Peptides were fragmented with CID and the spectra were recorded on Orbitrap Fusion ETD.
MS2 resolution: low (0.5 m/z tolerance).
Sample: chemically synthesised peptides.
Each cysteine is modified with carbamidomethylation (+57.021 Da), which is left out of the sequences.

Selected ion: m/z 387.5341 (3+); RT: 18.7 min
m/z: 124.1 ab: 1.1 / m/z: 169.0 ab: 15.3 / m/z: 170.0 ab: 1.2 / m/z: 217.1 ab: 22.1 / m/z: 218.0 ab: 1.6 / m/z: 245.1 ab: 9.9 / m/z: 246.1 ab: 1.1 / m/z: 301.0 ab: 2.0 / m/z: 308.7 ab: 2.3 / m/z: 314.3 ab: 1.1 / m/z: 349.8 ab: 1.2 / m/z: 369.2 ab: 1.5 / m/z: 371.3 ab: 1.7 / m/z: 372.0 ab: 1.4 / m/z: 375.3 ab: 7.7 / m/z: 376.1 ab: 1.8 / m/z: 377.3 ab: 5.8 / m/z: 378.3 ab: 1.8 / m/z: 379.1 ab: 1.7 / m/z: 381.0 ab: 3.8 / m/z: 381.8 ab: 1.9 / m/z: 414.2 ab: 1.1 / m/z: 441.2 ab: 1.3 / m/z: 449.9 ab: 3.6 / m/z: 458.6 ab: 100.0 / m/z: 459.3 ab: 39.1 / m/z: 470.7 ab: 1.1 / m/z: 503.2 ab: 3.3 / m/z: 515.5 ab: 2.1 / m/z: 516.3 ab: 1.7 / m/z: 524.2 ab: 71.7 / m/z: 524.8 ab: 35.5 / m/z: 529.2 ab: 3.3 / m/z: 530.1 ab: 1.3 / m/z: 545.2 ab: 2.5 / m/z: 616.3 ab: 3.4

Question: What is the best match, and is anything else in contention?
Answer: IMYHINQNK (99%)

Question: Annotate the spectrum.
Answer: 503.2 [y4]; 616.3 [y5]; 308.7 [y5++]; 377.3 [y6++]; 458.6 [y7++]; 524.2 [y8++]; 245.1 [b2]; 545.2 [b4]; 217.1 [a2]

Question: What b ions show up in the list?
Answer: b2 and b4.

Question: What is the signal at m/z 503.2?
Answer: The identity of the m/z 503.2 peak is y4: the last 4 residues (NQNK), charge 1+.

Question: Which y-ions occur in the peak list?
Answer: y4, y5, y6, y7 and y8.

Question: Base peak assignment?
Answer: The ion observed at m/z 458.6 is y7++. It represents the last 7 residues (YHINQNK), charge 2+.